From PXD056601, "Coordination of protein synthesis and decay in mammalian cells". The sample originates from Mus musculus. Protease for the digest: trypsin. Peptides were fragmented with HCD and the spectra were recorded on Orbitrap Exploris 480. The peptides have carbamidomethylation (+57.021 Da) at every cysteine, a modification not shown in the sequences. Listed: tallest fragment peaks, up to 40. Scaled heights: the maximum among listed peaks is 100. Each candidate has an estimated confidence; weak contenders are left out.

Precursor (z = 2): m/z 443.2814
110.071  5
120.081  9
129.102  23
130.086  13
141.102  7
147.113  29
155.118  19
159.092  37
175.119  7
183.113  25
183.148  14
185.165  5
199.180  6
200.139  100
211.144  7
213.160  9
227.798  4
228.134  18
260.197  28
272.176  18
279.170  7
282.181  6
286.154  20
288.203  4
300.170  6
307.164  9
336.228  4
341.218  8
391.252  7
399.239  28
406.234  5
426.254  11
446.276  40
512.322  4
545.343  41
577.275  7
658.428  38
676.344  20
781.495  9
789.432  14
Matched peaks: 147.113 is y1 +K | 260.197 is y2 +I | 446.276 is y3 +W | 545.343 is y4 +V | 658.428 is y5 +L | 228.134 is b2 +NL | 341.218 is b3 +L | 129.102 is y1-H2O | 130.086 is y1-NH3 | 200.139 is a2 | 185.165 is internal LV-CO | 213.160 is internal LV | 272.176 is internal WI-CO | 286.154 is internal VW | 300.170 is internal WI | 399.239 is internal LVW | 512.322 is internal LLVW | 159.092 is immonium W
Best hit: NLLVWIK (confident, 98%)
Mass error: -0.1 ppm | Cleavages seen: 5 of 6 | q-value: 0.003 | Protein: Ubiquitin-related modifier 1 (Urm1, Q9D2P4) | Location: 40-46 | Protein's organism: Mus musculus | Measured neutral mass: 884.548 Da